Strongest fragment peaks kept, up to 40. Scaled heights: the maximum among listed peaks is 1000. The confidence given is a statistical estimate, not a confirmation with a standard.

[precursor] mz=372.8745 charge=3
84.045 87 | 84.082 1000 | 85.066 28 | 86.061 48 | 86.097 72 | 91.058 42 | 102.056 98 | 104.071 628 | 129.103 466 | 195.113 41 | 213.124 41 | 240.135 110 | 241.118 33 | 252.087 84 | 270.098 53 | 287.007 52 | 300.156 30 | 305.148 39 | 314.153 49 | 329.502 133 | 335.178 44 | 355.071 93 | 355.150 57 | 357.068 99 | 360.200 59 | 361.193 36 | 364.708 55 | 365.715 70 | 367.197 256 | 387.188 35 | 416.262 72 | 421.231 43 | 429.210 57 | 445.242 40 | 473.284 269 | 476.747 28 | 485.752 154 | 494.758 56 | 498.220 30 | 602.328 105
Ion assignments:
m/z 416.262: y4
m/z 473.284: y5 +G
m/z 602.328: y6 +E
m/z 365.715: y7²⁺ +K
m/z 494.758: y9²⁺ +EE
m/z 387.188: b3 +KEE
m/z 421.231: y8-H2O²⁺
m/z 485.752: y9-H2O²⁺
m/z 240.135: b2-H2O
m/z 241.118: b2-NH3
m/z 314.153: b5-NH3²⁺
m/z 367.197: precursor-NH3³⁺
m/z 84.045: imm(E-H2O)
m/z 84.082: imm(K-NH3)
m/z 86.097: imm(L/I)
m/z 102.056: imm(E)
Top hit: KEEKEGGARL 0.95
PTMs: none | Mass error: +7.3 ppm | Share of listed intensity explained: 52% | Backbone bonds with an ion: 5 of 9 | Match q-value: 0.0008 | Taxon: Homo sapiens | Measured neutral mass: 1115.602 Da

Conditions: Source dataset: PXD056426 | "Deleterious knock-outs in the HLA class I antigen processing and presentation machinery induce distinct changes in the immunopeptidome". Sample organism: Homo sapiens. Conditions of this sample: strain: HAP1; material: cultured cells; extract: HLA class I immunopeptides (W6/32 immunoprecipitation). No digest: the peptides were measured without adding a protease. The measurements used Q Exactive HF as the mass spectrometer and HCD for fragmentation.